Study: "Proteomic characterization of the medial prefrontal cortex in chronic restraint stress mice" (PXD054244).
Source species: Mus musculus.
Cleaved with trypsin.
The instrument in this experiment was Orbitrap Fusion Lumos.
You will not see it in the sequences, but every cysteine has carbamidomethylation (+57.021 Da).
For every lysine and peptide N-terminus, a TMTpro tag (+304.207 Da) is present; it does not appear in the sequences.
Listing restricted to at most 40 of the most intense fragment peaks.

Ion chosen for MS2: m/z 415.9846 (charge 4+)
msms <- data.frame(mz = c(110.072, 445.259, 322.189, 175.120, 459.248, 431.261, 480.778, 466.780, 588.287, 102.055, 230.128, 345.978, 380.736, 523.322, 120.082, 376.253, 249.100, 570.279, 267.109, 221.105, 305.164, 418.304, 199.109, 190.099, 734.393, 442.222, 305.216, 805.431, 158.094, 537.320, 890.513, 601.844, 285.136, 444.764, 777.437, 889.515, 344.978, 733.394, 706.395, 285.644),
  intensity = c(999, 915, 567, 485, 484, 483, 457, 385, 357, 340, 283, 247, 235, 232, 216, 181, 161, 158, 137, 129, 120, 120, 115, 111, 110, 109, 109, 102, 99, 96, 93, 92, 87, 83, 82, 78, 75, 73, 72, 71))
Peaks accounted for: y1 (175.12) | y2 (322.19) | y3 (459.25) | y3++ (230.13) | y4 (588.29) | b1 (376.25) | b4++ (380.74) | b5 (889.52) | b5++ (445.26) | b6++ (480.78) | b7++ (537.32) | b8++ (601.84) | y1-NH3 (158.09) | y2-NH3 (305.16) | y3-NH3 (442.22) | y4-H2O (570.28) | y4-H2O++ (285.64) | internal-EH-H2O (249.10) | internal-EH (267.11) | internal-HF (285.14) | imm(E) (102.06) | imm(H) (110.07) | imm(F) (120.08) | cleaved tag (305.22)
Proposed sequence: AIRDEAIEHFR (99%)
PTMs: only the fixed ones | Formula: C67[13C]7H118N20[15N]2O21 | Calculated monoisotopic mass: 1659.9017 Da | Intensity explained: 73% | Backbone bonds with an ion: 8 of 10 | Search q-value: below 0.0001 | Observed mass: 1659.909 Da | Residues whose order the peaks leave open: I2-D4